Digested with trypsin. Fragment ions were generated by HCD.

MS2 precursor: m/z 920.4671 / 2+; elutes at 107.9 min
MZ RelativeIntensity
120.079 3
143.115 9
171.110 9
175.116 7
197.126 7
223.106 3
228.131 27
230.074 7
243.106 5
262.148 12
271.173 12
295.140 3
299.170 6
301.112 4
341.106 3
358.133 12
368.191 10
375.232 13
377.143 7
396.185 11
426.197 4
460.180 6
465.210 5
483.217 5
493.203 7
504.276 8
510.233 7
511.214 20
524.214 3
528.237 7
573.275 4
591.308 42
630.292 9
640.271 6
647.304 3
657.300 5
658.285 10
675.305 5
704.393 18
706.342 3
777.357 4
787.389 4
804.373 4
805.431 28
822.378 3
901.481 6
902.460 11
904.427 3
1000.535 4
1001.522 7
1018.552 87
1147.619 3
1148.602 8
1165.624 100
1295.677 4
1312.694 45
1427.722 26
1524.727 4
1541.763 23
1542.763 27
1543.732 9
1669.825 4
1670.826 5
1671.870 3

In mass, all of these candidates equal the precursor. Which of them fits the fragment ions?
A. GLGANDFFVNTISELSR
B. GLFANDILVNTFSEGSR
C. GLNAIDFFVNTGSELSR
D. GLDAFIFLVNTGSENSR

Best fit: A
The number of matched b and y ions is 19 for A, 4 for B, 7 for C and 4 for D.

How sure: confident, 99%
Marked peaks: 175.12 (y1), 262.15 (y2), 375.23 (y3), 504.28 (y4), 591.31 (y5), 704.39 (y6), 805.43 (y7), 1018.55 (y9), 1165.62 (y10), 1312.69 (y11), 1427.72 (y12), 1541.76 (y13), 1669.83 (y15), 171.11 (b2), 228.13 (b3), 299.17 (b4), 528.24 (b6), 675.31 (b7), 822.38 (b8), 901.48 (y8-H2O), 902.46 (y8-NH3), 1000.54 (y9-H2O), 1001.52 (y9-NH3), 1147.62 (y10-H2O), 1148.60 (y10-NH3), 1295.68 (y11-NH3), 1524.73 (y13-NH3), 396.19 (b5-NH3), 510.23 (b6-H2O), 511.21 (b6-NH3), 657.30 (b7-H2O), 658.29 (b7-NH3), 804.37 (b8-H2O), 904.43 (b9-NH3), 143.12 (a2), 271.17 (a4), 230.07 (internal ND), 243.11 (internal GAN), 301.11 (internal AND), 358.13 (internal GAND), 377.14 (internal NDF), 524.21 (internal NDFF), 120.08 (immonium F), 1542.76 (y13 iso1), 1670.83 (y15 iso1)